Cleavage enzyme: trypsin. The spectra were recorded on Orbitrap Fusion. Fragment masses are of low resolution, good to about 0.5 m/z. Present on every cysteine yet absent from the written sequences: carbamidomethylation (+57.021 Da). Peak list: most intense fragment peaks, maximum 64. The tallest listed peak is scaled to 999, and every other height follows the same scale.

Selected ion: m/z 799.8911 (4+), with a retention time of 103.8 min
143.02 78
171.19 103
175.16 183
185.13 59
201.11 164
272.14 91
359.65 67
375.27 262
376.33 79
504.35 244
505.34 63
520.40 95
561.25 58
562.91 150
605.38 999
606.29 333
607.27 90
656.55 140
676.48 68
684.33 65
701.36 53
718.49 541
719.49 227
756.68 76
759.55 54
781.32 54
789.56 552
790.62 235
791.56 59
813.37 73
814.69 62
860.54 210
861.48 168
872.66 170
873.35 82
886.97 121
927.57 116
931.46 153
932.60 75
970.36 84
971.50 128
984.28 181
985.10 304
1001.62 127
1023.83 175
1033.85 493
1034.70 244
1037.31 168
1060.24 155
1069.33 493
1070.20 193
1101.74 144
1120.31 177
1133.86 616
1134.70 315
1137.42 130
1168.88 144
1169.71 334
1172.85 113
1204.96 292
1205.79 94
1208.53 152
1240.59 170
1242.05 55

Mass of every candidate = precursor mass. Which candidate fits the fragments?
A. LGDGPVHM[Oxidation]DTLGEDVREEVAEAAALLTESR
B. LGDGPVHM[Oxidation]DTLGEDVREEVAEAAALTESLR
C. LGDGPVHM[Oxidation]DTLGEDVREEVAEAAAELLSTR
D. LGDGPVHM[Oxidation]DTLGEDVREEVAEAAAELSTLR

The answer is B. Ion matches (b and y): 22 for A, 25 for B, 22 for C and 23 for D.

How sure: very high
Labelled peaks: 171.19 is b_2, 175.16 is y_1, 359.65 is y_6 2+, 375.27 is y_3, 376.33 is y_3 M+1, 504.35 is y_4, 505.34 is y_4 M+1, 520.40 is b_10 2+, 605.38 is y_5, 606.29 is y_5 M+1, 656.55 is b_18 3+, 676.48 is b_7, 701.36 is y_6-NH3, 718.49 is y_6, 719.49 is y_6 M+1, 789.56 is y_7, 790.62 is y_7 M+1, 860.54 is y_8, 872.66 is y_16 2+, 886.97 is y_24 3+, 931.46 is y_9, 932.60 is y_9 M+1, 971.50 is y_27 3+, 984.28 is b_18 2+, 1033.85 is b_19 2+, 1060.24 is b_20-H2O 2+, 1069.33 is b_20 2+, 1133.86 is b_21 2+, 1204.96 is b_23 2+